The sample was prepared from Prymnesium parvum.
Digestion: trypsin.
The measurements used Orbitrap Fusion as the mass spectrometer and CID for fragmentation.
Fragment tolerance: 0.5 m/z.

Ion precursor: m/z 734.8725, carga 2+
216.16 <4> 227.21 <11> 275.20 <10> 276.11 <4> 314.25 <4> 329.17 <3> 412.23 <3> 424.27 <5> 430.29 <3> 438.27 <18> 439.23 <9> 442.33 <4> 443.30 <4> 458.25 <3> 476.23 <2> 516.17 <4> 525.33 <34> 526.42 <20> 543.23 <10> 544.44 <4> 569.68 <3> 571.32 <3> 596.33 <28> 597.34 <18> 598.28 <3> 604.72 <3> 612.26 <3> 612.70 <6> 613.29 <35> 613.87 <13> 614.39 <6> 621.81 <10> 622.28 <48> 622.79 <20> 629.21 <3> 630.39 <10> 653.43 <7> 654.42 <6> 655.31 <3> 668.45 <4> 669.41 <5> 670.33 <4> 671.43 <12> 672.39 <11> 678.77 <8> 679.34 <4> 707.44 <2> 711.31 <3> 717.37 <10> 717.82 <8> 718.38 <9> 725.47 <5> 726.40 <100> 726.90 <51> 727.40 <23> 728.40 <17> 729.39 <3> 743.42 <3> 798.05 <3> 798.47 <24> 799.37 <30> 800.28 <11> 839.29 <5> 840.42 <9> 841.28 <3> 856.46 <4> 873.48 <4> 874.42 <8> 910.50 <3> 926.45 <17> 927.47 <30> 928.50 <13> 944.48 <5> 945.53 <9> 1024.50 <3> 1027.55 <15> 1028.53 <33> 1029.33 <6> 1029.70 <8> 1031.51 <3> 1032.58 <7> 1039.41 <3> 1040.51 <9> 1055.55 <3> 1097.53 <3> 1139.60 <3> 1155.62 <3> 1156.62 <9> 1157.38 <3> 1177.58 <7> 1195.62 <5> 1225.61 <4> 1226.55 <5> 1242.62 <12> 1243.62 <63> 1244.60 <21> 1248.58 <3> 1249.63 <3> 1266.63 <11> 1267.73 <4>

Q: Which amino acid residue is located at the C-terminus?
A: Lysine, K.

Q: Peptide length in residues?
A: Residues: 14.

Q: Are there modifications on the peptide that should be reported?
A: No, nothing to report.

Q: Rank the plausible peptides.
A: ILSQTQAMASYAGK
Confidence: 0.99
Alternatives: none close

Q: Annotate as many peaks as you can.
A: 227.21: b(2); 275.20: y(3); 314.25: b(3); 424.27: b(4)-H2O; 438.27: y(4); 442.33: b(4); 525.33: y(5); 543.23: b(5); 596.33: y(6); 622.28: y(12)++; 653.43: b(6)-H2O; 671.43: b(6); 725.47: b(7)-NH3; 727.40: y(7); 798.47: y(8); 856.46: b(8)-NH3; 873.48: b(8); 926.45: y(9); 927.47: b(9)-NH3; 928.50: b(9)-NH3 iso1; 944.48: b(9); 1027.55: y(10); 1031.51: b(10); 1155.62: y(11); 1177.58: b(11)-NH3; 1225.61: y(12)-NH3; 1242.62: y(12); 1248.58: b(12)-NH3; 1249.63: b(12)-NH3 iso1

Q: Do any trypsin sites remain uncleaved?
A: It has none.

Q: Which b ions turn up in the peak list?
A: b2, b3, b4, b5, b6, b8, b9 and b10.